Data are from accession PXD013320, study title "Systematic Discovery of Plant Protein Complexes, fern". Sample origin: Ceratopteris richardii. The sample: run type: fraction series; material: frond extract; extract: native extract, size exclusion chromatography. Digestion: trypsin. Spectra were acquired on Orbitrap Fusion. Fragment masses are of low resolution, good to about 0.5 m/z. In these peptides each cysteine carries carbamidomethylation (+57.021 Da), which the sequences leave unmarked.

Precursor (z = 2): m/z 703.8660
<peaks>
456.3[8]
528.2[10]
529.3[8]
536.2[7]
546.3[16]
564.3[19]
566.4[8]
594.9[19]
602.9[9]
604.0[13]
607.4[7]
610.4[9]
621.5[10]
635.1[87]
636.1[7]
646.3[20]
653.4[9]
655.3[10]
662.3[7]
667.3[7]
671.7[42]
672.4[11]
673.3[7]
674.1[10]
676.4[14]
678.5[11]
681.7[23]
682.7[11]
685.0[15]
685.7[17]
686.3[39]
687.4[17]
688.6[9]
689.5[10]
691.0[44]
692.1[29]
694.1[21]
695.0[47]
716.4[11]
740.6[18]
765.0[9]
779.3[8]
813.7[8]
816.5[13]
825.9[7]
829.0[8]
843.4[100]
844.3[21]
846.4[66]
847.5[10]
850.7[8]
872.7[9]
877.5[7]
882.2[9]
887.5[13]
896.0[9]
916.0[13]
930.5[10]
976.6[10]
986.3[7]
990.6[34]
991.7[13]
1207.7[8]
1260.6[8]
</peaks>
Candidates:
  LSSEFPEM(ox)LPIK, probable
Modified residues: oxidation on M8
Elemental formula: C64H103N13O20S
Monoisotopic mass: 1405.7163 Da
Mass error: +0.8 ppm
Explained intensity: 25%
Backbone bonds with an ion: 4 of 11
Protein match: RmlD-like substrate binding domain-containing protein (KP509_13G016100, A0A8T2TBP7)
Location: 271-282
Species: Ceratopteris richardii
Precursor neutral mass: 1405.717 Da
Residues the ladder does not order: L1-S2, S3-E4, P6-I11
Matched peaks: y7 = 843.4, parent-H2O++ = 695.0, y8 = 990.6, y7 isotope = 844.3, b5 = 564.3, b5-H2O = 546.3, y10++ = 604.0, y8 isotope = 991.7, b11 = 1260.6, a5 = 536.2